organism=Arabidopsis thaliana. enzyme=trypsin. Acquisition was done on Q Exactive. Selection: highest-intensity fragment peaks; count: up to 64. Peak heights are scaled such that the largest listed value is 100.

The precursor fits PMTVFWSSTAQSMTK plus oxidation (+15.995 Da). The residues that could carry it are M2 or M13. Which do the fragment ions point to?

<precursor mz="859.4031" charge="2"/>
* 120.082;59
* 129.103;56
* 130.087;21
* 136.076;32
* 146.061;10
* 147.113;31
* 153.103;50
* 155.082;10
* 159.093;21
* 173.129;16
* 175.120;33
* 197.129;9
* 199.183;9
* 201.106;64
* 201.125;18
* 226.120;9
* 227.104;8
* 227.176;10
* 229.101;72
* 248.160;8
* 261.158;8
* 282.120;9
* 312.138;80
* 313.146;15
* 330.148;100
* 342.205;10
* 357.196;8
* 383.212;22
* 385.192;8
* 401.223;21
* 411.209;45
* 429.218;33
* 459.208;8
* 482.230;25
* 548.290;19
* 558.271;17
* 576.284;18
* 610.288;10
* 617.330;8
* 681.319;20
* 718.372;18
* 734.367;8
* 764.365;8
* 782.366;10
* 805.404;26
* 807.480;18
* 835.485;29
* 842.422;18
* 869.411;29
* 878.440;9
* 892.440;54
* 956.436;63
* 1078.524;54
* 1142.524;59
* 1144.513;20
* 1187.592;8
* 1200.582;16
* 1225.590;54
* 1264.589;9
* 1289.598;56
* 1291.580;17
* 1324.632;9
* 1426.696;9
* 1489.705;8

PMTVFWSSTAQSM[Oxidation]TK, modified at M13. Placement on M13 fits b(2) at 229.101, b(3) at 330.148 and y(9) at 956.436; placement on M2 does not.

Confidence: 99%
What each peak is:
330.148  b(3)
312.138  b(3)-H2O
229.101  b(2)
201.106  a(2)
956.436  y(9)
120.082  immonium F
1142.524  y(10)
129.103  y(1)-H2O
1289.598  y(11)
892.440  y(9)-CH4SO
1225.590  y(11)-CH4SO
1078.524  y(10)-CH4SO
411.209  b(4)-H2O
429.218  b(4)
147.113  y(1)
869.411  y(8)
805.404  y(8)-CH4SO
482.230  y(4)
401.223  a(4)
130.087  y(1)-NH3
159.093  immonium W
681.319  y(6)
548.290  a(5)
201.125  TV internal
576.284  b(5)
718.372  y(7)-CH4SO
558.271  b(5)-H2O
173.129  TV-CO internal
610.288  y(5)
782.366  y(7)
617.330  y(6)-CH4SO
764.365  y(7)-H2O
1489.705  y(13)
248.160  y(2)